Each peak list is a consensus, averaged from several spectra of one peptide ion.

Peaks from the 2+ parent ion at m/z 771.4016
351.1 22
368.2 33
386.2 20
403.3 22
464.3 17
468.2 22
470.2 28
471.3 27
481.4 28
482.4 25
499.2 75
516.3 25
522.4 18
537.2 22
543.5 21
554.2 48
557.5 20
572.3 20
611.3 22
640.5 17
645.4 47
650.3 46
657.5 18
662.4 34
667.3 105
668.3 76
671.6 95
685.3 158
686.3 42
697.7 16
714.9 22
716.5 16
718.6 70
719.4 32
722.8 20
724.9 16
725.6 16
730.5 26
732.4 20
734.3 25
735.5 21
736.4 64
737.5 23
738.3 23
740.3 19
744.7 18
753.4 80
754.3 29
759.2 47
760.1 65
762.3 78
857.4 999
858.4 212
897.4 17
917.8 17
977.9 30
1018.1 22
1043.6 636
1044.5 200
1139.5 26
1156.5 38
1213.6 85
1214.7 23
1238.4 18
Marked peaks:
857.4: y7
1043.6: y8
858.4: y7 iso1
1044.5: y8 iso1
685.3: b6
667.3: b6-H2O
671.6: y11++
1213.6: y10
645.4: y5
686.3: b6 iso1
1156.5: y9
368.2: b4-H2O
516.3: y4
1214.7: y10 iso1
403.3: y3
714.9: y12++
897.4: b8
Proposed sequence: ISQGLWPDEIVER (prob. 99%)
Matched intensity: 65%; Cleavages seen: 9 of 12; Protein match: Dolichyl-diphosphooligosaccharide--protein glycosyltransferase subunit stt3 (stt3, O94335); Protein's organism: Schizosaccharomyces pombe

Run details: Organism of origin: Schizosaccharomyces pombe. Fragmentation type: CID. Fragment tolerance: 0.5 m/z.